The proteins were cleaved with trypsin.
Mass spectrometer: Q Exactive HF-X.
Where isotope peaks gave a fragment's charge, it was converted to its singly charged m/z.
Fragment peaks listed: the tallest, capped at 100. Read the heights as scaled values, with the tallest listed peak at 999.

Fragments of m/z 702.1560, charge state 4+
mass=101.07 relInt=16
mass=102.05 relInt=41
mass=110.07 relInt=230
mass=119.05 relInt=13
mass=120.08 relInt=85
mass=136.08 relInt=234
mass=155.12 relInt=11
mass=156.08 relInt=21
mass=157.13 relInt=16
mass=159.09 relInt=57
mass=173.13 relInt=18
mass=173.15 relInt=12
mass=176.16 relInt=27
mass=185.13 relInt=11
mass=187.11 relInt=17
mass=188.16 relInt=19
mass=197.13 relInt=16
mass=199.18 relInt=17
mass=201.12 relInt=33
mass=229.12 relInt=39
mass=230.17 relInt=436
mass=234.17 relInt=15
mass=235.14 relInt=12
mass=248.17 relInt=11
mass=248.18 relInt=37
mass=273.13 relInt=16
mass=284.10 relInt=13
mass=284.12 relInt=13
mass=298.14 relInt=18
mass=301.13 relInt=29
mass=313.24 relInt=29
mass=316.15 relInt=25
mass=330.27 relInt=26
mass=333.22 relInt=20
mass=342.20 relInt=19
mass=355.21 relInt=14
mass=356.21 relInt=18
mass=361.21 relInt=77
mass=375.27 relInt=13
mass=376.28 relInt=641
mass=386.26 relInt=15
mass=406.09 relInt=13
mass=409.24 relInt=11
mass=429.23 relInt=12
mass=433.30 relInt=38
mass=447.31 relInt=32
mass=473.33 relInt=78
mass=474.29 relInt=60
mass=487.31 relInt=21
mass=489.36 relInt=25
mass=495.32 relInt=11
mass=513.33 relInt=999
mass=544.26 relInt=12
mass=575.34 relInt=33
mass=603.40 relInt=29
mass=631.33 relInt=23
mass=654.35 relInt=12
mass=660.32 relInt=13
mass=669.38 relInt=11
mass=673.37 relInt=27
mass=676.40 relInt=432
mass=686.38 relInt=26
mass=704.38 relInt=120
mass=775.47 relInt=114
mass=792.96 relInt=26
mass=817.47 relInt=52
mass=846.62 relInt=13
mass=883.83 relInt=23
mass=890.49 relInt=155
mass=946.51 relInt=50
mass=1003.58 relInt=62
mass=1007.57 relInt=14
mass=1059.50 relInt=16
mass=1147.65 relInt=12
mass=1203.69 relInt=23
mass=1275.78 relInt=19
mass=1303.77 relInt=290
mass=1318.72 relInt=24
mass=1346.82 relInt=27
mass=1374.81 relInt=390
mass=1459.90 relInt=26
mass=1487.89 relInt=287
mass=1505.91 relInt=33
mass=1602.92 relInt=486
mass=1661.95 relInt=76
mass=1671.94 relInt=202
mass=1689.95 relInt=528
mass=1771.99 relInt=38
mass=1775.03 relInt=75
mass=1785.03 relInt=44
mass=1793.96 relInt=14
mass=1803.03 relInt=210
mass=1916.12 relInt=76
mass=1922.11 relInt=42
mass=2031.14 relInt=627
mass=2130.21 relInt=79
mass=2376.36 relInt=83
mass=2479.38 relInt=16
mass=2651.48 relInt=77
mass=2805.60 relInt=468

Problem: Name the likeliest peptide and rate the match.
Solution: [TMT6plex]-MLTELEK[TMT6plex]ALN[Deamidated]SIIDVYHK[TMT6plex] (very high)

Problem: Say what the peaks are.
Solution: [(102.05, "Imm-E"), (110.07, "Imm-H"), (136.08, "Imm-Y"), (157.13, "internal AL-CO"), (173.13, "internal SI-CO"), (185.13, "internal AL"), (201.12, "internal SI"), (229.12, "internal LN[Deamidated]"), (230.17, "whole tag"), (273.13, "internal YH-CO"), (298.14, "internal LN[Deamidated]S-H2O"), (301.13, "internal YH"), (316.15, "internal LN[Deamidated]S"), (333.22, "a1"), (342.20, "internal IID"), (361.21, "b1"), (376.28, "y1"), (429.23, "internal LN[Deamidated]SI"), (474.29, "b2"), (487.31, "internal EK[TMT6plex]"), (495.32, "y2-H2O"), (513.33, "y2"), (575.34, "b3"), (676.40, "y3"), (686.38, "b4-H2O"), (704.38, "b4"), (775.47, "y4"), (792.96, "b10-H2O++"), (817.47, "b5"), (890.49, "y5"), (946.51, "b6"), (1003.58, "y6"), (1007.57, "b14-NH3++"), (1203.69, "y8"), (1275.78, "a7"), (1303.77, "b7"), (1318.72, "y9"), (1346.82, "a8"), (1374.81, "b8"), (1459.90, "a9"), (1487.89, "b9"), (1602.92, "b10"), (1661.95, "a11"), (1671.94, "b11-H2O"), (1689.95, "b11"), (1775.03, "a12"), (1785.03, "b12-H2O"), (1803.03, "b12"), (1916.12, "b13"), (2031.14, "b14"), (2130.21, "b15"), (2805.60, "precursor")]

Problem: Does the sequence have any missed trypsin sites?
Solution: 1 (after K7).